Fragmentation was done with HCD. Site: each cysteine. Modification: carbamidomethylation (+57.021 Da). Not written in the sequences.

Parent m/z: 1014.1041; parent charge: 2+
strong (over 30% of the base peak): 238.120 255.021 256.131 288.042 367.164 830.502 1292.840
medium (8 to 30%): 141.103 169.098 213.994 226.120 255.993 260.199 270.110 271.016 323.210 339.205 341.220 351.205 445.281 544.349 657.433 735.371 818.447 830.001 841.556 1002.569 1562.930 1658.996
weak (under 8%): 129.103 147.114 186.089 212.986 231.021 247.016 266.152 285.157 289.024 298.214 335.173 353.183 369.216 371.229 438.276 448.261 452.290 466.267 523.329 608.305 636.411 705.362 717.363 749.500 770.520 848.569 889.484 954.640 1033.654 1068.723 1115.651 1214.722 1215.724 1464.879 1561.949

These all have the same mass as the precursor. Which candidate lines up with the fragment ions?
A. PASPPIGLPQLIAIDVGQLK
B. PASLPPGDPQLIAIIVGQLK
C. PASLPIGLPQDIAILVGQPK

Best fit: B

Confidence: almost certain
Fragment assignments: y1 = 147.114, y2 = 260.199, y4 = 445.281, y5 = 544.349, y6 = 657.433, y7 = 770.520, y8 = 841.556, y9 = 954.640, y12 = 1292.840, y14 = 1464.879, y15 = 1561.949, y16 = 1658.996, y16(2+) = 830.001, b2 = 169.098, b3 = 256.131, b4 = 369.216, b5 = 466.267, b8 = 735.371, y1-18 = 129.103, y3-17 = 371.229, b3-18 = 238.120, b4-18 = 351.205, b5-18 = 448.261, b8-18 = 717.363, a2 = 141.103, a4 = 341.220, a5 = 438.276, int PGD = 270.110, int VGQ = 285.157, int LIA = 298.214, int PQL = 339.205, int PPGD = 367.164, int PQLI = 452.290, int PQLIA = 523.329, int PGDPQL = 608.305, int PQLIAI = 636.411, y16(2+) isotope = 830.502